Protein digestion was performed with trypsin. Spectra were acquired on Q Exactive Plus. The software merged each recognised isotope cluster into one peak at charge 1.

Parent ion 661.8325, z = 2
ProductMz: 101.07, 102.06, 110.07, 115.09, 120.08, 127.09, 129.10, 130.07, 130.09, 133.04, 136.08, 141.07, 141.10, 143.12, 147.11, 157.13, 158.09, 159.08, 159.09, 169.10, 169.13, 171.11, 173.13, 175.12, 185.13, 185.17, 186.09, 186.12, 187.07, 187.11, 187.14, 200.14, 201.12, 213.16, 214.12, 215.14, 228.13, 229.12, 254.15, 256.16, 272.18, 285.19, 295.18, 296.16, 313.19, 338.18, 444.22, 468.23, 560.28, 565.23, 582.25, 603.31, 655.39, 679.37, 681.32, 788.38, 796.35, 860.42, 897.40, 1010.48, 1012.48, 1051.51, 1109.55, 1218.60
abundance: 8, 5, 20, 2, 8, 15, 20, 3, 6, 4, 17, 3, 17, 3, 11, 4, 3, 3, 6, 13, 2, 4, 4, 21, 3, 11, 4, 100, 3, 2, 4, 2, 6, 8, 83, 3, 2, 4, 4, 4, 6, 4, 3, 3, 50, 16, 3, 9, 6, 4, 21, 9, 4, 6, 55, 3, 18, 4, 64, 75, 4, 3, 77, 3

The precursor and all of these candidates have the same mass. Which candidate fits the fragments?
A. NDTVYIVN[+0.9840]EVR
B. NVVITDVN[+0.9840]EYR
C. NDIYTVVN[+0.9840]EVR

Answer: B
Matched fragment ions of the b and y series: 1 for A, 10 for B and 1 for C.

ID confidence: 95%
Labelled peaks:
175.12 y(1)
338.18 y(2)
582.25 y(4)
681.32 y(5)
796.35 y(6)
897.40 y(7)
1010.48 y(8)
1109.55 y(9)
214.12 b(2)
313.19 b(3)
158.09 y(1)-NH3
565.23 y(4)-NH3
295.18 b(3)-H2O
296.16 b(3)-NH3
186.12 a(2)
285.19 a(3)
185.17 internal VI-CO
187.14 internal IT-CO
213.16 internal VI
215.14 internal IT
102.06 Imm-E
136.08 Imm-Y